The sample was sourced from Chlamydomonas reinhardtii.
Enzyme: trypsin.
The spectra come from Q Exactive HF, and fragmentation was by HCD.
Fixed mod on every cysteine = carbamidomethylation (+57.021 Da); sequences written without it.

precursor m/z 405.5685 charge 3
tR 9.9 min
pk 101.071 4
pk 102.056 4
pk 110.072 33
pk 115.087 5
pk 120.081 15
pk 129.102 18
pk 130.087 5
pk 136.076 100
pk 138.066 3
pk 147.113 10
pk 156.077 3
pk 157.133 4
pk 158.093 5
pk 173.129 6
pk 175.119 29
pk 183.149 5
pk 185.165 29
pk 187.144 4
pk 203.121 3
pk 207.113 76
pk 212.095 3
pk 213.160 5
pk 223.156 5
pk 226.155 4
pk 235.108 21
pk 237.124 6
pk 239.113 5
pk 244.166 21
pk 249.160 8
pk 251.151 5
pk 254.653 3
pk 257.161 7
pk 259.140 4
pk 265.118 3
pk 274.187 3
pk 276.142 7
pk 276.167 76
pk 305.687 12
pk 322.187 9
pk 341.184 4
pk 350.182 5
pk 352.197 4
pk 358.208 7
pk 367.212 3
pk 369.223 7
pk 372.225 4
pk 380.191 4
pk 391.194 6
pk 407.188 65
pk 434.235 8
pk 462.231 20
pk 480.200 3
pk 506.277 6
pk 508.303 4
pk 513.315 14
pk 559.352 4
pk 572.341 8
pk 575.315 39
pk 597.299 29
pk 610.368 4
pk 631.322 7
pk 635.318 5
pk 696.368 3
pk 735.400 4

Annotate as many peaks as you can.
- Imm-Y, 136.076
- Imm-H, 110.072
- y2, 244.166
- y1-H2O, 129.102
- y1, 147.113
- y5, 572.341
- y3, 358.208
- y1-NH3, 130.087
- b3-NH3, 350.182
- y2-H2O, 226.155
- y6, 735.400
- internal THL, 352.197
- y3-NH3, 341.184
- b3, 367.212

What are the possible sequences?
KTHLYTINPK
Certainty: near certain, 99%

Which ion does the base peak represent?
Assignment for m/z 136.076: Imm-Y, i.e. the immonium ion of tyrosine.